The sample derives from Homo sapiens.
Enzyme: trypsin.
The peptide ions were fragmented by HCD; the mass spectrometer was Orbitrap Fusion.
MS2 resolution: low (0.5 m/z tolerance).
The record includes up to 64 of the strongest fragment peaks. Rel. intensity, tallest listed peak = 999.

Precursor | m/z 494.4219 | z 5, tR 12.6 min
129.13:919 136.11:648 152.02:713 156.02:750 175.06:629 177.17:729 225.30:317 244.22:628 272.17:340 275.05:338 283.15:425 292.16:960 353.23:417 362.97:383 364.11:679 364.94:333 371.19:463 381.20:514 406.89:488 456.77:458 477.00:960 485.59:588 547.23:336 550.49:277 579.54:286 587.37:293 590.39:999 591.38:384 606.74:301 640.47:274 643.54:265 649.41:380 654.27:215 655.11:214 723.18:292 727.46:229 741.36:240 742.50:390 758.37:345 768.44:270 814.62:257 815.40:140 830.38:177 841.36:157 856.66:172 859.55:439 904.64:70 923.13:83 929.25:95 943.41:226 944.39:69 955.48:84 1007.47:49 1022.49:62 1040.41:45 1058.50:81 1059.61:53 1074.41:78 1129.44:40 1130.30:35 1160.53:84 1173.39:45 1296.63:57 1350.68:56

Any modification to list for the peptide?
Nope.

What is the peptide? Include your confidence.
RSHSDASVGSHSSTESEHGSSSPR
Estimated confidence: almost certain, 99%
Competing matches: nothing close

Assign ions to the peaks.
129.13 is a(1), 175.06 is y(1), 244.22 is b(2), 272.17 is y(2), 292.16 is b(5)^2+, 353.23 is a(3), 364.11 is y(7)^2+ or b(3)-17, 371.19 is b(7)^2+, 381.20 is b(3), 587.37 is y(11)^2+, 590.39 is y(6), 591.38 is y(6) 13C, 654.27 is b(6), 723.18 is b(7)-18, 727.46 is y(7), 741.36 is b(7), 742.50 is y(22)^3+ or y(14)^2+, 814.62 is y(16)^2+, 943.41 is y(9), 944.39 is y(9) 13C, 1173.39 is y(11)

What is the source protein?
Dynamin-binding protein (DNMBP, Q6XZF7), residues 1350 to 1373.

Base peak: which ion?
The identity of the m/z 590.39 peak is y(6): the last 6 residues (GSSSPR), charge 1+.

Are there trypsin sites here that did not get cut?
No cut occurred after R1, so the count is 1.

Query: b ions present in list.
b2, b3, b5, b6 and b7.